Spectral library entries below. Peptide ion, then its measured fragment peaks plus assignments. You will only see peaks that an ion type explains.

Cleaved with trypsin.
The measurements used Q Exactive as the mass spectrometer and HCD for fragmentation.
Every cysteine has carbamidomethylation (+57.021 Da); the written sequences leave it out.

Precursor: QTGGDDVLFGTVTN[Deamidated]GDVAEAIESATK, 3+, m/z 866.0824
185.127 10 AI internal
201.122 12 TV internal
230.112 9 b2
248.159 10 y2
288.083 14 GDD internal
288.133 42 FGT-H2O internal
306.143 8 FGT internal
389.128 22 TN[Deamidated]GD internal
406.228 26 y4
535.270 35 y5
556.196 10 b6-H2O
557.182 24 b6-NH3
648.354 26 y6
655.263 22 b7-H2O
656.250 35 b7-NH3
673.272 27 b7
703.833 51 y14²⁺
719.392 40 y7
768.349 48 b8-H2O
769.339 41 b8-NH3
786.359 69 b8
848.433 47 y8
915.417 20 b9-H2O
916.409 17 b9-NH3
919.469 100 y9
933.426 19 b9
972.437 9 b10-H2O
990.448 11 b10
1018.537 31 y10
1073.484 54 b11-H2O
1091.487 13 b11
1133.563 27 y11
1172.554 14 b12-H2O
1287.607 8 y13-H2O
1305.612 92 y13
1505.726 13 y15
ID confidence: 98%

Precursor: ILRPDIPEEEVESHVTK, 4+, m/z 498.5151
147.112 14 y1
199.180 7 a2
248.160 10 y2
298.181 11 b5²⁺
428.540 46 y11³⁺
482.271 15 LRPD internal
485.185 8 PEEE internal
520.257 9 y9-H2O²⁺
571.320 15 y5
584.776 8 y10-H2O²⁺
595.355 100 b5
633.306 8 y11-H2O²⁺
642.306 21 y11²⁺
700.353 26 y6
708.440 44 b6
799.428 11 y7
1057.513 9 y9
ID confidence: 99%